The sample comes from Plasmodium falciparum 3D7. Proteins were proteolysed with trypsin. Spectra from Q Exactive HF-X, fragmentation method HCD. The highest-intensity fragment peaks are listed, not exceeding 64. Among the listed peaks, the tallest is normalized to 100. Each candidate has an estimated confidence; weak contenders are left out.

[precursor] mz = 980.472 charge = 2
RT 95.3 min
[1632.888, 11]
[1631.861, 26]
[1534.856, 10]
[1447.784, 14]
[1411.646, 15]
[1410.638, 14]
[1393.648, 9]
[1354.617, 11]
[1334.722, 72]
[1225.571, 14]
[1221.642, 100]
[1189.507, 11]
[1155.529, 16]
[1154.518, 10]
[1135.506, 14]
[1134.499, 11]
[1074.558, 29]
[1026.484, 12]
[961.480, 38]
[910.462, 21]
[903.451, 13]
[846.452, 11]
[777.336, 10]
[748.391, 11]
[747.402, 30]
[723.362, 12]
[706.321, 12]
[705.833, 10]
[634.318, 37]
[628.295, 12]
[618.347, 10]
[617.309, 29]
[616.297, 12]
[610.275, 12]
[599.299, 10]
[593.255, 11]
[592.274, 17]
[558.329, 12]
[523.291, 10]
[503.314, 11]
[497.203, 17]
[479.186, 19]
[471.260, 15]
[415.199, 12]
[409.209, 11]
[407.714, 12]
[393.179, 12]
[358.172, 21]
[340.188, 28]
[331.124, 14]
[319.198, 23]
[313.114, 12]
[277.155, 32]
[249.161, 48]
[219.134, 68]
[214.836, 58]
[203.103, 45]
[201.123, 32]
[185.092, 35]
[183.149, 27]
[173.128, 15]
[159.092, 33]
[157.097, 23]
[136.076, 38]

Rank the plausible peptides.
1. YITQQLYDEAQGVMTTV 99%

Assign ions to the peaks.
m/z 136.076: immonium Y
m/z 201.123: y(2)-H2O+
m/z 219.134: y(2)+
m/z 249.161: a(2)+
m/z 277.155: b(2)+
m/z 358.172: int TQQ
m/z 616.297: b(5)-H2O+
m/z 634.318: b(5)+
m/z 747.402: b(6)+
m/z 910.462: b(7)+
m/z 1154.518: b(9)+
m/z 1225.571: b(10)+
m/z 1410.638: b(12)+
m/z 1411.646: b(12)+ isotope